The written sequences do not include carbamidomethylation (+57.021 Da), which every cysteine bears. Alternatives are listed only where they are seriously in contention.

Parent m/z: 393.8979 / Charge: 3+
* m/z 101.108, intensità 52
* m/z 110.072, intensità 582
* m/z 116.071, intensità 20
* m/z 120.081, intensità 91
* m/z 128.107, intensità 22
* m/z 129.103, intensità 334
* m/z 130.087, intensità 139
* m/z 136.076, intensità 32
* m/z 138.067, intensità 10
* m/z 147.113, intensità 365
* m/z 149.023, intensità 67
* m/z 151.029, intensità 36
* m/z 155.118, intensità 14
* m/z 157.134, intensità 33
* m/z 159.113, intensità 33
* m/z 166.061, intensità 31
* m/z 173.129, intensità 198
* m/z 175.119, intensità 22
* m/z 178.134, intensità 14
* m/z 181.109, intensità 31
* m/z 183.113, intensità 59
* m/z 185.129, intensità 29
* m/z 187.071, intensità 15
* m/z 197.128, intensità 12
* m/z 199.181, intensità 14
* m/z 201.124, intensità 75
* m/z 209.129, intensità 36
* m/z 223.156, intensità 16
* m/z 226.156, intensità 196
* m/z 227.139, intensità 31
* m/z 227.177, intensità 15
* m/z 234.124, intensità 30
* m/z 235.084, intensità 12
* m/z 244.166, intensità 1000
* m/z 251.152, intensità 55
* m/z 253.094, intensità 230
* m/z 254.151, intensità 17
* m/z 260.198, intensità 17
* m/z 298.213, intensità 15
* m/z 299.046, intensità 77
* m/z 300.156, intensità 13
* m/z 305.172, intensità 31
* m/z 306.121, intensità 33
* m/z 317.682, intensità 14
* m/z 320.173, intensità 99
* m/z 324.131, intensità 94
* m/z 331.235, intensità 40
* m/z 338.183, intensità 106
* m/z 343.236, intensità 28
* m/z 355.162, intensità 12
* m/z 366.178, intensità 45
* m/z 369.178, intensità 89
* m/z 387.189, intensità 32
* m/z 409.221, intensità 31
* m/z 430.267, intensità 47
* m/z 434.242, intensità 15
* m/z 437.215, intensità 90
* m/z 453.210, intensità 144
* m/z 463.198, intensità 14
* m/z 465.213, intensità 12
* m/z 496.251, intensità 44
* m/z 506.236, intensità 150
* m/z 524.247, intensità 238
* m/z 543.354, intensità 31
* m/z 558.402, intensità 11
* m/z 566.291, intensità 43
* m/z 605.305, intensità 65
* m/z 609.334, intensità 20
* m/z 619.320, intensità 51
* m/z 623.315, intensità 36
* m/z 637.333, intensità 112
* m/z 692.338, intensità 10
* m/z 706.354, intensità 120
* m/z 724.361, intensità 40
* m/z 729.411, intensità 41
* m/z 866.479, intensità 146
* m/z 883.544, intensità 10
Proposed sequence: LSLHDAISVPK
Confidence: 99%
Elemental formula: C53H90N14O16
Error: +5.0 ppm
Share of listed intensity explained: 73%
Cleavages seen: 9 of 10
Protein match: Glutathione hydrolase proenzyme (ggt, A0A0B7GPJ9)
Protein positions: 509-519
Precursor neutral mass: 1178.672 Da
Order taken from the database: L1-S2
Assignments: 101.108 K immonium, 110.072 H immonium, 129.103 y1-H2O, 130.087 y1-NH3, 147.113 y1, 157.134 internal AI-CO, 173.129 a2, 183.113 b2-H2O, 185.129 internal AI, 187.071 internal DA, 197.128 internal VP, 201.124 b2, 223.156 internal LH-CO, 226.156 y2-H2O, 227.139 y2-NH3, 244.166 y2, 251.152 internal LH, 253.094 internal HD, 300.156 internal DAI, 320.173 internal SLH-H2O, 324.131 internal HDA, 338.183 internal SLH, 343.236 y3, 366.178 internal LHD, 387.189 internal DAIS, 430.267 y4, 437.215 internal LHDA, 453.210 internal SLHD, 543.354 y5, 566.291 b5, 609.334 a6, 619.320 b6-H2O, 637.333 b6, 729.411 y7, 866.479 y8

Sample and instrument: The proteins were cleaved with trypsin. Instrument = Q Exactive.